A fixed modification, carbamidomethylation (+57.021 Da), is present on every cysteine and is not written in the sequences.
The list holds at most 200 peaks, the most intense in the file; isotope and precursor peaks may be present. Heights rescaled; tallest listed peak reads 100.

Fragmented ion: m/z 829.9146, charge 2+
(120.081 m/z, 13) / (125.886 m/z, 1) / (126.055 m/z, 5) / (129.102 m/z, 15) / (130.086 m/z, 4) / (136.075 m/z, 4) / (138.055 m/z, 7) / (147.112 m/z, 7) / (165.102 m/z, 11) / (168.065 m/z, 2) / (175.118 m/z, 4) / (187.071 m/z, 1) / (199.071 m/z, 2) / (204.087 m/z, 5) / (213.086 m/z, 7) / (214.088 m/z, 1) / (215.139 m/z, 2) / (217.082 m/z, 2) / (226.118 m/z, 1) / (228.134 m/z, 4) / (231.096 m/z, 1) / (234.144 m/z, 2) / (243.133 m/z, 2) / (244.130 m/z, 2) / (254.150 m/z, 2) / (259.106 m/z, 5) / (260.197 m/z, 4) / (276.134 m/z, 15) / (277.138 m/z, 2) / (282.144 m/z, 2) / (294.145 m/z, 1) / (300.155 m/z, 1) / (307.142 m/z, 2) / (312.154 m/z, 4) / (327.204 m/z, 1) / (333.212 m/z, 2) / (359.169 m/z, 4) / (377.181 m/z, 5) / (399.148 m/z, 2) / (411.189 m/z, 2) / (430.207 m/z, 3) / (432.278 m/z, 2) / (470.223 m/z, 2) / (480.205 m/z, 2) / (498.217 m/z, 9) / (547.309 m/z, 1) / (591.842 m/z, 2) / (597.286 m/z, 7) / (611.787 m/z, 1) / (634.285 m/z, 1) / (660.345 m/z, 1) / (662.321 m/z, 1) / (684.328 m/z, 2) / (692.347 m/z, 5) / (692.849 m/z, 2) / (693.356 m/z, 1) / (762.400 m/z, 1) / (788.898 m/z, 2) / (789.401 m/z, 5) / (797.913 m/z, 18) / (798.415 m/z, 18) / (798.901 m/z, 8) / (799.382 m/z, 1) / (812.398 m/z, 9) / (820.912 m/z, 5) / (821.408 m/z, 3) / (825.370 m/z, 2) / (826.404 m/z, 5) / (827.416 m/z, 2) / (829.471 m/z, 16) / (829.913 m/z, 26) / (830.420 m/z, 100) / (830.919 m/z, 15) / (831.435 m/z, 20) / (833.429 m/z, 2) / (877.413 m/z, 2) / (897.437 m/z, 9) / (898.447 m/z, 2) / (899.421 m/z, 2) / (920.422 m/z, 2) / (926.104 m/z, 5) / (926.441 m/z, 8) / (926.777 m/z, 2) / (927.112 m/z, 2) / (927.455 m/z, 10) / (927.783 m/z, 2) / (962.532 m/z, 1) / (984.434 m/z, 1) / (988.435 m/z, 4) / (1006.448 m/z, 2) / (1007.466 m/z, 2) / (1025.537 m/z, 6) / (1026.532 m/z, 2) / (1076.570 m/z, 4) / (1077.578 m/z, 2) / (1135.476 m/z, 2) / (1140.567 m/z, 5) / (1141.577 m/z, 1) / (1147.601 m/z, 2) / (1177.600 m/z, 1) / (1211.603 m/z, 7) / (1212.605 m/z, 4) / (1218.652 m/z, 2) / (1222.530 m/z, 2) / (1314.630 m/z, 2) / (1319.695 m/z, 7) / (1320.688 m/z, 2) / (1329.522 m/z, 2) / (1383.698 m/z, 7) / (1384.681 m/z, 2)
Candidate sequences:
1) FQTAADKASFM(ox)GQLK	99%
Mods: oxidation on M11
Monoisotopic mass: 1657.8134 Da
Matched intensity: 39%
Cleavages seen: 9 of 14
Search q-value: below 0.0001
Source protein: 60S ribosomal protein L3 (A0A7M7HF12)
Location: 366-380
Order not shown by the fragments: F1-Q2, S9-Q13
Peak labels: 120.081 F immonium | 129.102 y1-H2O | 130.086 y1-NH3 | 147.112 y1 | 226.118 int TAA-H2O | 244.130 int TAA | 259.106 b2-NH3 | 260.197 y2 | 276.134 b2 | 277.138 b2 13C | 359.169 b3-H2O | 377.181 b3 | 430.207 b4-H2O | 634.285 b6 | 660.345 y13-CH4SO^2 | 692.347 y13^2 | 692.849 y13^2 13C | 693.356 y13^2 13C2 | 797.913 precursor-CH4SO^2 | 798.415 precursor-CH4SO^2 13C | 820.912 precursor-H2O^2 | 821.408 precursor-H2O^2 13C | 826.404 y7 | 829.913 precursor^2 | 833.429 b8 | 897.437 y8 | 898.447 y8 13C | 1025.537 y9 | 1026.532 y9 13C | 1076.570 y10-CH4SO | 1077.578 y10-CH4SO 13C | 1140.567 y10 | 1141.577 y10 13C | 1147.601 y11-CH4SO | 1211.603 y11 | 1212.605 y11 13C | 1319.695 y13-CH4SO | 1320.688 y13-CH4SO 13C | 1383.698 y13

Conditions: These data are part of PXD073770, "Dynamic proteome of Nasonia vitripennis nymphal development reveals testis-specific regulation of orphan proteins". Source species: Nasonia vitripennis. Proteins were subjected to digestion with trypsin. For these measurements the instrument was Q Exactive HF.